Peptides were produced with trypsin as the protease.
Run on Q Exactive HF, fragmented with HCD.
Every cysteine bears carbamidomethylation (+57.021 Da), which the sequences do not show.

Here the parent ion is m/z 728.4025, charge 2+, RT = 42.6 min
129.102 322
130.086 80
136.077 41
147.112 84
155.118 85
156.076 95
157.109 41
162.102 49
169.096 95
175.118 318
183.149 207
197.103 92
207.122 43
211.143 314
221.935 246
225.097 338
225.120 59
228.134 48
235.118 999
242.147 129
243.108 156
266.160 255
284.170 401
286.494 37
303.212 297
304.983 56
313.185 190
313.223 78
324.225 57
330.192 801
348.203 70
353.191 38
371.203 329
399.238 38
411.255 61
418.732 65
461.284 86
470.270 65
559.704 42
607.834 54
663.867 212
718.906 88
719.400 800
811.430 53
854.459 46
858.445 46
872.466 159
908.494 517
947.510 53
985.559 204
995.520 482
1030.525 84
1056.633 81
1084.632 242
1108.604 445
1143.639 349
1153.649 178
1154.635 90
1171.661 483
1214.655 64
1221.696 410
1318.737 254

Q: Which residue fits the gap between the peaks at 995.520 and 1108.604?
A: Here the gap is 113.084, a match for leucine or isoleucine (L/I) with its residue mass of 113.084.

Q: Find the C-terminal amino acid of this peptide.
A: Arginine [R].

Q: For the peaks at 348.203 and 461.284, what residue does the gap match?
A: Difference 113.081, in line with leucine or isoleucine (L/I) (residue mass 113.084).

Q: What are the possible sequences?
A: {"HPLLSPGGPQSPLR": "near certain"}

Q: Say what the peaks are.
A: 157.109 is y1-H2O | 175.118 is y1 | 183.149 is internal PL-CO | 207.122 is a2 | 211.143 is internal PL | 235.118 is b2 | 324.225 is internal PLL | 330.192 is b3-H2O | 348.203 is b3 | 371.203 is b8-H2O^2 | 411.255 is internal PLLS | 461.284 is b4 | 719.400 is p-H2O^2 | 811.430 is y8 | 908.494 is y9 | 995.520 is y10 | 1108.604 is y11 | 1221.696 is y12 | 1318.737 is y13
Apparently also in the isolation window: RLESIATTLVSHK, 2+, precursor 727.91. Ions: 147.112 is y1 | 284.170 is y2 | 470.270 is y4 | 985.559 is b9 | 1084.632 is b10 | 1171.661 is b11